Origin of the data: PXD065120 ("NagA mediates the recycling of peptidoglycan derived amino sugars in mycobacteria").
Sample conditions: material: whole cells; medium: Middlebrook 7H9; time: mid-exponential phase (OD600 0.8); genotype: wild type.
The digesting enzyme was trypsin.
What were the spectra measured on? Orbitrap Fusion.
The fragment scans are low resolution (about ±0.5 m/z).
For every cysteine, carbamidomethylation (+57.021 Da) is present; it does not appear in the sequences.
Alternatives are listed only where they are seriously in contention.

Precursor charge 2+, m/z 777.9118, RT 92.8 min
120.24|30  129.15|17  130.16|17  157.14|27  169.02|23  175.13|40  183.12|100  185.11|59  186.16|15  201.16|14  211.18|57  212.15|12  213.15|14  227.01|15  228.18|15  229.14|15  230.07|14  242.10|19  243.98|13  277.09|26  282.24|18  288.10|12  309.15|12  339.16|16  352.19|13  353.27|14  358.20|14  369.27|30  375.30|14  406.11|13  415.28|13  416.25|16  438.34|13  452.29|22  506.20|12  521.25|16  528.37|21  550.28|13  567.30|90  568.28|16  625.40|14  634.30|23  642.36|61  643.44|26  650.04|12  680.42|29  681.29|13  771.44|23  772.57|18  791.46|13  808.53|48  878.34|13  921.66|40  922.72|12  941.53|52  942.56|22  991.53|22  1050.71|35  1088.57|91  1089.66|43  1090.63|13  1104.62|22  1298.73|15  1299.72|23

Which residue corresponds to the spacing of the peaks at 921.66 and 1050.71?
Observed difference: 129.05. Matching residue: glutamate (E). Residue mass: 129.04.

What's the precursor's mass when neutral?
(m/z − 1.00728) × 2 = 1553.809 Da.

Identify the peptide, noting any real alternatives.
LDFEEIQIPTPPR
Certainty: almost certain
Alternatives: none found

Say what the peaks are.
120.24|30[F immonium]  129.15|17[n/a]  130.16|17[n/a]  157.14|27[y1-H2O]  169.02|23[n/a]  175.13|40[y1]  183.12|100[n/a]  185.11|59[n/a]  186.16|15[n/a]  201.16|14[a2]  211.18|57[b2-H2O]  212.15|12[n/a]  213.15|14[n/a]  227.01|15[n/a]  228.18|15[n/a]  229.14|15[b2]  230.07|14[n/a]  242.10|19[n/a]  243.98|13[n/a]  277.09|26[n/a]  282.24|18[n/a]  288.10|12[n/a]  309.15|12[n/a]  339.16|16[n/a]  352.19|13[y3-NH3]  353.27|14[n/a]  358.20|14[b3-H2O]  369.27|30[y3]  375.30|14[n/a]  406.11|13[n/a]  415.28|13[n/a]  416.25|16[n/a]  438.34|13[n/a]  452.29|22[y4-H2O or y8-H2O++]  506.20|12[n/a]  521.25|16[n/a]  528.37|21[n/a]  550.28|13[y5-NH3]  567.30|90[y5]  568.28|16[y5 isotope]  625.40|14[n/a]  634.30|23[b5]  642.36|61[n/a]  643.44|26[n/a]  650.04|12[n/a]  680.42|29[y6]  681.29|13[y6 isotope]  771.44|23[n/a]  772.57|18[n/a]  791.46|13[y7-NH3]  808.53|48[y7]  878.34|13[n/a]  921.66|40[y8]  922.72|12[y8 isotope]  941.53|52[n/a]  942.56|22[n/a]  991.53|22[n/a]  1050.71|35[y9]  1088.57|91[n/a]  1089.66|43[n/a]  1090.63|13[n/a]  1104.62|22[n/a]  1298.73|15[n/a]  1299.72|23[n/a]

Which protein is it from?
Energy-dependent translational throttle protein EttA (ettA, I7FI28), residues 303 to 315.